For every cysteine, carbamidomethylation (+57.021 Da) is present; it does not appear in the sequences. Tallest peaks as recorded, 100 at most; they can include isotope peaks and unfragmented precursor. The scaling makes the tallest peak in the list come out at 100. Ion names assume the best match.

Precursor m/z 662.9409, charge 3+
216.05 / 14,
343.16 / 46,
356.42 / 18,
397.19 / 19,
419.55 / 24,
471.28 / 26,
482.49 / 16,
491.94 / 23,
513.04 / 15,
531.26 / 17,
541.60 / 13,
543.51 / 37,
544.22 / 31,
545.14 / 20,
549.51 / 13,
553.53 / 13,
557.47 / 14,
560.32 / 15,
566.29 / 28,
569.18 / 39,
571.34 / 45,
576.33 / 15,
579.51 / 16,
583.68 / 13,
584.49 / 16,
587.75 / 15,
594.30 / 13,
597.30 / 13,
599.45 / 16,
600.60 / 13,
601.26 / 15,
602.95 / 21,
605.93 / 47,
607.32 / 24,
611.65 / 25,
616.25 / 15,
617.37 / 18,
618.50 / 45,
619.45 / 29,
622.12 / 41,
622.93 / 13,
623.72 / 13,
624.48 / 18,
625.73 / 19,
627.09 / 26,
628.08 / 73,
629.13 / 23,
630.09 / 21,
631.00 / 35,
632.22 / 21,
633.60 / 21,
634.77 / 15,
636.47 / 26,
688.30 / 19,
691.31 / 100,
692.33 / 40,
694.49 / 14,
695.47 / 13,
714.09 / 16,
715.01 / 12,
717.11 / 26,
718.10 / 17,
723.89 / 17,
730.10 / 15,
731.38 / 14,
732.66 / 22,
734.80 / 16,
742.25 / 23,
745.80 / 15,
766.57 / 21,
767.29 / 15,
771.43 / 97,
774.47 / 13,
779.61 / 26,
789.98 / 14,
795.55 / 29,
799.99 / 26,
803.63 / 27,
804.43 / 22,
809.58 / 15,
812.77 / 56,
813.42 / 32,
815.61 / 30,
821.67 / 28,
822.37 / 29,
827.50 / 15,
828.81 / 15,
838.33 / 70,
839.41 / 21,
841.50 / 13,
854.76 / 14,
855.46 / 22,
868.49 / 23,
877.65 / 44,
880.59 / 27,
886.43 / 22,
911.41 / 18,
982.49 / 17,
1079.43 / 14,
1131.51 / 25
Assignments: 397.19 is y3 +YSK, 544.22 is y4 +M[Oxidation], 691.31 is y5 +F, 838.33 is y6 +F, 982.49 is y8 +GS, 491.94 is y8++, 549.51 is y9++ +D, 723.89 is y12++ +M[Oxidation]DS, 886.43 is y15++ +EPV, 216.05 is b2 +NT, 688.30 is b6, 877.65 is b15++, 692.33 is y5 13C, 839.41 is y6 13C
Call: NTEPVM[Oxidation]DSDGSFFM[Oxidation]YSK
Probability correct: 99%
Modifications: oxidation on M6 and oxidation on M14; Molecular formula: C85H123N19O32S2; Calculated mass: 1985.8023 Da; Bonds covered: 10 of 16; Order not shown by the fragments: N1-T2, E3-V5, D7-S8, G10-S11, S16-K17

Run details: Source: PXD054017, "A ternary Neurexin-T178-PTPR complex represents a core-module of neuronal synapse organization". The study covers Mus musculus and Rattus norvegicus. Conditions of this sample: material: brain membrane fraction; treatment: affinity purification with anti-NLGN3; method: Orbitrap Elite, CID top10. Proteins were digested with trypsin. The fragments were produced by CID. Low-resolution MS/MS; allow 0.5 m/z on fragment masses.